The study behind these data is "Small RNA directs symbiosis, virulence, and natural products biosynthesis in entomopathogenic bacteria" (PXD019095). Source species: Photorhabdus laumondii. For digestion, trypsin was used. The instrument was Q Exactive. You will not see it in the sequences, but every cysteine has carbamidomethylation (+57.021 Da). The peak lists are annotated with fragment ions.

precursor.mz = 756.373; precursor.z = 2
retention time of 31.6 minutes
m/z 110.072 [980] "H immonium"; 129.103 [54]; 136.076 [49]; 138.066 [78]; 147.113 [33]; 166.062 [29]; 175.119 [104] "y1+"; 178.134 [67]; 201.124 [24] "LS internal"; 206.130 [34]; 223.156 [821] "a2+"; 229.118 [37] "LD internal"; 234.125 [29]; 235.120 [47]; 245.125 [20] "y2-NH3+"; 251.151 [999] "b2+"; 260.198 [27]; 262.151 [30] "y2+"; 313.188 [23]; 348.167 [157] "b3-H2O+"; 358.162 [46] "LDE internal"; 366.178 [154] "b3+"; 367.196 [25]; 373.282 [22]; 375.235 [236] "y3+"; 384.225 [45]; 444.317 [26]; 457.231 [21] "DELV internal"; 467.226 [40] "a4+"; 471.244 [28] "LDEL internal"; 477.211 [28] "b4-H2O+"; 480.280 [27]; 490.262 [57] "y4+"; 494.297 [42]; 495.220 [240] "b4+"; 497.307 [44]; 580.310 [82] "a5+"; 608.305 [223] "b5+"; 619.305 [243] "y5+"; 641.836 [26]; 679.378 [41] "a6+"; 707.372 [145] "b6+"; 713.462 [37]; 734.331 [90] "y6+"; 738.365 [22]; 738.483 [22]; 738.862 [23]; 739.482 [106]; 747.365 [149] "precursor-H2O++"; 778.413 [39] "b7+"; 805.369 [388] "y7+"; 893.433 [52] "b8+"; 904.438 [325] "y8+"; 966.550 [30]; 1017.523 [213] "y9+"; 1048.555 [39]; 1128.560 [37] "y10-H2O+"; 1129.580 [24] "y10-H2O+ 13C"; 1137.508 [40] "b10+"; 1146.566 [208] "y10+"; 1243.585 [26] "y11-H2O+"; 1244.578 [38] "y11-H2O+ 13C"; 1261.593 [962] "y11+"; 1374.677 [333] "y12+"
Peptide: HLDELVADEDLSR (confident, 99%)
Molecular formula: C63H102N18O25
Share of listed intensity explained: 88%
Cleavages seen: 12 of 12
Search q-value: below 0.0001
Organism: Photorhabdus laumondii
Precursor neutral mass: 1510.731 Da
Order not shown by the fragments: none